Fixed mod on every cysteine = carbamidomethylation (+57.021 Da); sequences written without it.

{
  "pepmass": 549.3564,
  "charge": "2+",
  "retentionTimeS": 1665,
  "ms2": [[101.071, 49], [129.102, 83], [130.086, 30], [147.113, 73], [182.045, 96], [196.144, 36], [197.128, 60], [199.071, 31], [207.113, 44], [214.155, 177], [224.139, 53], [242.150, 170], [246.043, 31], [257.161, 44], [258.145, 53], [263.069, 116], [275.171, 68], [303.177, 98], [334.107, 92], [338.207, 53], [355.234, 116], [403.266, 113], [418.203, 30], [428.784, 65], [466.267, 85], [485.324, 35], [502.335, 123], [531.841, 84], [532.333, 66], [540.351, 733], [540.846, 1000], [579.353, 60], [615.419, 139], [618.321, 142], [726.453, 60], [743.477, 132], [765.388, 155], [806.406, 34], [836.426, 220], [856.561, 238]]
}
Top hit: QLLQIVKQK
Confidence: 99%
Other contenders: n/a
Modifications: none
Monoisotopic mass: 1096.6968 Da
Precursor error: +1.3 ppm
Share of listed intensity explained: 74%
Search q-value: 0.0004
Measured neutral mass: 1096.698 Da
Residues the ladder does not order: none
Matched peaks:
* 147.113 = y1 +K
* 275.171 = y2 +Q
* 403.266 = y3 +K
* 502.335 = y4 +V
* 615.419 = y5 +I
* 743.477 = y6 +Q
* 856.561 = y7 +L
* 428.784 = y7 2+
* 485.324 = y8 2+ +L
* 242.150 = b2 +QL
* 355.234 = b3 +L
* 129.102 = y1-H2O
* 130.086 = y1-NH3
* 257.161 = y2-H2O
* 258.145 = y2-NH3
* 726.453 = y6-NH3
* 224.139 = b2-H2O
* 338.207 = b3-NH3
* 466.267 = b4-NH3
* 579.353 = b5-NH3
* 101.071 = a1
* 214.155 = a2
* 540.351 = prec-H2O 2+
* 540.846 = prec-NH3 2+
Likely also present: DM[Oxidation]AFSIDQR, 2+, precursor 549.75. Ions: b2 263.069, y2 303.177, b3 334.107, y3 418.203, y5 618.321, y6 765.388, y7 836.426

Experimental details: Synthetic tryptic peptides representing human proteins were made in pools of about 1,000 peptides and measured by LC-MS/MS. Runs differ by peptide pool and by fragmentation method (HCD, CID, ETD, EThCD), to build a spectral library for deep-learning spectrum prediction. Sample details: run type: standard; material: synthetic tryptic peptide pool. MS instrument: Orbitrap Fusion ETD | fragmentation: HCD. The peptides are synthetic standards.